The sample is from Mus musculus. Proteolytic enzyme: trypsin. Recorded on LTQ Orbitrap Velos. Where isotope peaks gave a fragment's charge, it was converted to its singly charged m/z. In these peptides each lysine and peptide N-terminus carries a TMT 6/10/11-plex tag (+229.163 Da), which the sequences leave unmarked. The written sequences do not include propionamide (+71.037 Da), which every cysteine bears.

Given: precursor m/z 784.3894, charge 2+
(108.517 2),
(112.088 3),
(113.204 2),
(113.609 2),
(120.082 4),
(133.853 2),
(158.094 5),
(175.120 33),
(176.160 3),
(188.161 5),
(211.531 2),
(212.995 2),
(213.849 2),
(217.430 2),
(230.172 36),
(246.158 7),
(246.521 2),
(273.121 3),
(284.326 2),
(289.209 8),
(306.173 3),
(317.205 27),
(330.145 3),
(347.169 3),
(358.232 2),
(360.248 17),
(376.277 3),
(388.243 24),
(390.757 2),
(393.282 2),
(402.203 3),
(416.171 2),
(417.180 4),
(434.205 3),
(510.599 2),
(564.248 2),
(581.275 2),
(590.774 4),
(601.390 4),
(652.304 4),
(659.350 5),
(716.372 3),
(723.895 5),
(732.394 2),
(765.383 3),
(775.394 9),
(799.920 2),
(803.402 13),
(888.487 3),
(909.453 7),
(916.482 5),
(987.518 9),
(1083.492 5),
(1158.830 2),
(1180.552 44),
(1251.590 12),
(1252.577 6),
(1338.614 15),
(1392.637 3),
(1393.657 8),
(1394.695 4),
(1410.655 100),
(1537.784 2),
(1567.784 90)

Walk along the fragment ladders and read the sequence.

The precursor ion (m/z 784.3894, charge 2+) has a neutral mass of 1566.764 Da.

y ions: C-terminus first, starting mass water plus a proton (19.018):
y1 175.120: +156.102 = R
y3 347.169: +172.049 = a gap, perhaps D + G
y4 434.205: +87.036 = S
y5 581.275: +147.070 = F
y6 652.304: +71.029 = A
y7 765.383: +113.079 = L/I
y9 909.453: +144.070 = a gap, perhaps G + S
y10 1083.492: +174.039 = C(+71.04)
y11 1180.552: +97.060 = P
y12 1251.590: +71.038 = A
Difference between MH+ and the last y ion: 316.18 = S with the terminal +229.16

b ladder (N-terminus first), start = proton (1.007):
b1 317.205: +316.198 = S with the terminal +229.16
b2 388.243: +71.038 = A
b4 659.350: +271.107 = a gap, perhaps C(+71.04) + P
b5 716.372: +57.022 = G
b6 803.402: +87.030 = S
b7 916.482: +113.080 = L/I
b8 987.518: +71.036 = A
b(n) 1393.657: +406.139 = unidentified residues
(MH+ - H2O) less the final b ion: 156.10 = R

Partial sequence: SAPCGSLAFS<172.049>R. L = Leu or Ile.

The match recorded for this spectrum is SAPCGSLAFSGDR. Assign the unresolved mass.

172.049 Da is GD, whose residues add up to 172.048.
The peptide's calculated mass is 1566.766 Da.

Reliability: 99%
Fragment assignments: 175.120 y1, 347.169 y3, 434.205 y4, 581.275 y5, 652.304 y6, 765.383 y7, 909.453 y9, 1083.492 y10, 1180.552 y11, 590.774 y11++, 1251.590 y12, 317.205 b1, 388.243 b2, 659.350 b4, 716.372 b5, 803.402 b6, 916.482 b7, 987.518 b8, 1393.657 b12, 158.094 y1-NH3, 273.121 y2-NH3, 330.145 y3-NH3, 417.180 y4-NH3, 564.248 y5-NH3, 289.209 a1, 360.248 a2, 888.487 a7, 775.394 precursor-H2O++, 1567.784 precursor, 112.088 immonium R-NH3, 120.082 immonium F, 230.172 tag ion